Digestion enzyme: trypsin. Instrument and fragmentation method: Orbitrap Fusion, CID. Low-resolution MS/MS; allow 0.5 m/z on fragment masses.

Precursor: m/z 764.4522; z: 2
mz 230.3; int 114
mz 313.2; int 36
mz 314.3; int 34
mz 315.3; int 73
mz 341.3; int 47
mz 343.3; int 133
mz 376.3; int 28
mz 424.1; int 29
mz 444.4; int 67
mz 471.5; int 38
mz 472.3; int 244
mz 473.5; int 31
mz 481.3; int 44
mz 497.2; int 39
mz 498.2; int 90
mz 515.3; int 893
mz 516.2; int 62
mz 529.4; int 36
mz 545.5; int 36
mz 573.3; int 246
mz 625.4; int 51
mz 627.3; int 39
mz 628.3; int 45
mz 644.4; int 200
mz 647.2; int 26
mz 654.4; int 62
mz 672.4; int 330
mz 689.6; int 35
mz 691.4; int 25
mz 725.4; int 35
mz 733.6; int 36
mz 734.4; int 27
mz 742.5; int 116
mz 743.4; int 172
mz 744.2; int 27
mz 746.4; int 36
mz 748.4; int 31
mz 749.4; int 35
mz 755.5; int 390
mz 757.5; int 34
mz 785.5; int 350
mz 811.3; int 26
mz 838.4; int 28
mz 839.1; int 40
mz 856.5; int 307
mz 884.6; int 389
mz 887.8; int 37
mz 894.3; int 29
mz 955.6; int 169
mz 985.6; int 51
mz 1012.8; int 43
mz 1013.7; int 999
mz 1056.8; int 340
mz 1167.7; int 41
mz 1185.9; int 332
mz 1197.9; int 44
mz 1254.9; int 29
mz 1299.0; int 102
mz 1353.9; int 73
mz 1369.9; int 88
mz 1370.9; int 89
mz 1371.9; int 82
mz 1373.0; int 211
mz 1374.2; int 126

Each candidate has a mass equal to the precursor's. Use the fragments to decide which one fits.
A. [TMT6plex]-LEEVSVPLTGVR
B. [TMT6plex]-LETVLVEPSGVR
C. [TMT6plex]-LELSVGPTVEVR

Choice B, [TMT6plex]-LETVLVEPSGVR. The matched b and y ions number 8 for A, 17 for B and 9 for C.

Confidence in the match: confident
Identified fragments:
ion	m/z
y3-H2O	313.2
a1	315.3
b1	343.3
a2	444.4
b2	472.3
b2 13C	473.5
y5-H2O	497.2
y5-NH3	498.2
y5	515.3
y5 13C	516.2
a3	545.5
b3	573.3
y6-NH3	627.3
y6	644.4
b4-H2O	654.4
b4	672.4
y7-H2O	725.4
y7	743.4
y7 13C	744.2
parent-H2O++	755.5
a5	757.5
b5	785.5
y8	856.5
b6	884.6
y9	955.6
a7	985.6
b7	1013.7
y10	1056.8
y11-H2O	1167.7
y11	1185.9
b10	1254.9
b11	1353.9